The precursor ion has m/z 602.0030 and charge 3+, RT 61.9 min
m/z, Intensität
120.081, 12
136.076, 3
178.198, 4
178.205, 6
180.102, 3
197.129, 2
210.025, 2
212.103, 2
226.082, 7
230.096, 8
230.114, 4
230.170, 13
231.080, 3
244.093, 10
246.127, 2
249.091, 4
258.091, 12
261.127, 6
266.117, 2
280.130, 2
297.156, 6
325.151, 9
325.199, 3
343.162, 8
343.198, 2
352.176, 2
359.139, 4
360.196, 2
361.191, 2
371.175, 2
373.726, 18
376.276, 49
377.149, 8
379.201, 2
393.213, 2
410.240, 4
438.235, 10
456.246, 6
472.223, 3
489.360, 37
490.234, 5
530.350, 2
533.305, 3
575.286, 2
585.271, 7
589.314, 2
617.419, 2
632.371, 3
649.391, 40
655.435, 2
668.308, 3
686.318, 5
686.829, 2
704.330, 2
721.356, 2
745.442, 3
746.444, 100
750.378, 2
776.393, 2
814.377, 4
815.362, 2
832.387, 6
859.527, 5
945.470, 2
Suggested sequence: ENVIM(+15.99)TQILPC(+57.02)IK(+229.16) (0.99)
Modifications: oxidation on M5, carbamidomethylation on C11 and a TMT 6/10/11-plex tag on K13; Chemical formula: C76[13C]4H139N18[15N]O23S2; Monoisotopic mass: 1802.9837 Da; Backbone bonds with an ion: 10 of 12; From protein: Serine/threonine-protein phosphatase 2A 65 kDa regulatory subunit A alpha isoform (Ppp2r1a, Q76MZ3); Location: 319-331; Species: Mus musculus
Labelled peaks:
ion	m/z
int TQ-H2O	212.103
b2-H2O	226.082
int PC(+57.02)-CO	230.096
int TQ	230.114
intact tag	230.170
int M(+15.99)T-H2O	231.080
b2	244.093
int M(+15.99)T	249.091
int PC(+57.02)	258.091
int IM(+15.99)	261.127
b3-H2O	325.151
y3^2	325.199
b3	343.162
int TQI	343.198
int M(+15.99)TQ-H2O	359.139
int VIM(+15.99)	360.196
int LPC(+57.02)	371.175
y4^2	373.726
y1	376.276
int M(+15.99)TQ	377.149
b4-H2O	438.235
b4	456.246
y2	489.360
int IM(+15.99)TQ	490.234
b5-H2O	585.271
y3-NH3	632.371
y3	649.391
b6-H2O	686.318
b6	704.330
y4	746.444
b7-H2O	814.377
b7-NH3	815.362
b7	832.387
y5	859.527
b8	945.470

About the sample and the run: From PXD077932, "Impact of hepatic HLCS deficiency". The sample was sourced from Mus musculus. Digestion enzyme: trypsin. Spectra were recorded on Orbitrap Fusion Lumos using HCD fragmentation.